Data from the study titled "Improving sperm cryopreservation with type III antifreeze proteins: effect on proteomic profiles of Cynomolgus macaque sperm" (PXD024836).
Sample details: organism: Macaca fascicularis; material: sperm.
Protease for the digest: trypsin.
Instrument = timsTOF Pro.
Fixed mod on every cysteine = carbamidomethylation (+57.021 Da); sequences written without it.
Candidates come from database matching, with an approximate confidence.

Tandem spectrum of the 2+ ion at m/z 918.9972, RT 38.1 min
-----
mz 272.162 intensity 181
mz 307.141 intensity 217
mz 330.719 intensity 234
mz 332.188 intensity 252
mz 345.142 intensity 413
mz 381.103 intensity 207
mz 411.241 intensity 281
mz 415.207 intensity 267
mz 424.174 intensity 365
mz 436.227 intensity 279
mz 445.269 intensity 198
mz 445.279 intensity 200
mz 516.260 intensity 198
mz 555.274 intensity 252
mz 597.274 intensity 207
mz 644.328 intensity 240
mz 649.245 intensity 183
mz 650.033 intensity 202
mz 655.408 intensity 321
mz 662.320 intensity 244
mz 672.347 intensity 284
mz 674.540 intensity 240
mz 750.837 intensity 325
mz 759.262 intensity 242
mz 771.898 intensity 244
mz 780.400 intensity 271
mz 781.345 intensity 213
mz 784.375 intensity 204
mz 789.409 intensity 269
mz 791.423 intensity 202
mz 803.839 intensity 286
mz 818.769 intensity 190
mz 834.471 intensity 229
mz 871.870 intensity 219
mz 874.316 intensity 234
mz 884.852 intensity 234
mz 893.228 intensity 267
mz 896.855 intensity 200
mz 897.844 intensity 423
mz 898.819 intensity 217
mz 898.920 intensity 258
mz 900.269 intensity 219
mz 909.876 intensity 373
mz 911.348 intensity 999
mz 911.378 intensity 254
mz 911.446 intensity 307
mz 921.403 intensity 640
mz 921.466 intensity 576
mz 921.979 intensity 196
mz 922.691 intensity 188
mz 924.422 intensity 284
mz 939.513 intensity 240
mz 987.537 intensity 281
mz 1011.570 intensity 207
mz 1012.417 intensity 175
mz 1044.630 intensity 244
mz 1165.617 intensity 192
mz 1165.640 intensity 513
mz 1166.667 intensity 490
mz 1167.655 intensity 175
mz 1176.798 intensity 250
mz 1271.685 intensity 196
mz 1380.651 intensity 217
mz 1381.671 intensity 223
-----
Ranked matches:
  LVSDEKPGIGGEPLLGQK [fair, 65%]
Observed mass: 1835.980 Da
Identified fragments: 332.188 (y(3)), 445.279 (y(4)), 655.408 (y(6)), 1011.570 (y(10)), 1165.640 (y(12)), 415.207 (b(4)), 672.347 (b(6)), 939.513 (b(9))